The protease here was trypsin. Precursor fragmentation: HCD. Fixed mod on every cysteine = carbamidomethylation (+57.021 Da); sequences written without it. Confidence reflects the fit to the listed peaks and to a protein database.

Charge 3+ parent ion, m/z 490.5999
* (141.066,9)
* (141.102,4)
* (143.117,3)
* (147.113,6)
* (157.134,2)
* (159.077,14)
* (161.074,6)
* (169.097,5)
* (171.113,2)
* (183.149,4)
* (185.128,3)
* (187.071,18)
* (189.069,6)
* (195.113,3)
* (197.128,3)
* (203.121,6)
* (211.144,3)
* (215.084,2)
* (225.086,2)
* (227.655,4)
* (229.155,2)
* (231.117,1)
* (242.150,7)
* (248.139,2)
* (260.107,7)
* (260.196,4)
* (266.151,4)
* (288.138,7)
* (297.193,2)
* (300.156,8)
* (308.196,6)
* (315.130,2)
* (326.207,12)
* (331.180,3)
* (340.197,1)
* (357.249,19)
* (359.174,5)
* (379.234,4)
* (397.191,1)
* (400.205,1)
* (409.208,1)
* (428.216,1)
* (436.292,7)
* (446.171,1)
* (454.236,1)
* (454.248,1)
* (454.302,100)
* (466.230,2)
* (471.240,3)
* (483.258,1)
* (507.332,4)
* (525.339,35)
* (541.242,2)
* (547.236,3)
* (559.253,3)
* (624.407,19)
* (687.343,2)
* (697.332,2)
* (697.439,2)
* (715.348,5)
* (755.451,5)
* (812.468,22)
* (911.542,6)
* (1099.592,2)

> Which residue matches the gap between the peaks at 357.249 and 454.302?
The residue mass of proline (P) is 97.053, which matches the gap of 97.053.

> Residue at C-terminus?
Lysine (K).

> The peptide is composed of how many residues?
Peptide length = 15 residues.

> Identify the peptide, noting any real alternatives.
GEIAGMVGMVAPPLK
P(correct): 99%

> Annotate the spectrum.
147.11 = y1; 260.20 = y2; 357.25 = y3; 454.30 = y4; 227.66 = y4²⁺; 525.34 = y5; 624.41 = y6; 755.45 = y7; 812.47 = y8; 911.54 = y9; 1099.59 = y11; 187.07 = b2; 300.16 = b3; 428.22 = b5; 559.25 = b6; 715.35 = b8; 436.29 = y4-H2O; 541.24 = b6-H2O; 697.33 = b8-H2O; 159.08 = a2; 141.10 = int. AP-CO; 143.12 = int. VA-CO; 157.13 = int. IA-CO; 161.07 = int. GM-CO; 169.10 = int. AP; 171.11 = int. VA; 183.15 = int. PL-CO; 185.13 = int. IA; 189.07 = int. GM; 195.11 = int. PP; 203.12 = int. MV-CO; 211.14 = int. PL; 231.12 = int. MV; 242.15 = int. IAG; 260.11 = int. AGM; 266.15 = int. APP; 288.14 = int. GMV; 308.20 = int. PPL; 359.17 = int. AGMV; 379.23 = int. APPL

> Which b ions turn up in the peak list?
b2, b3, b5, b6 and b8.

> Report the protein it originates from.
Chemotaxis protein CheX (AZI86_14850, A0A150WJZ4, Bdellovibrio bacteriovorus), residues 53 to 67; the same sequence is also encoded elsewhere (other genes: 3).

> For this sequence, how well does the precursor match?
The calculated value is m/z 490.6000, and the resulting error is -0.2 ppm.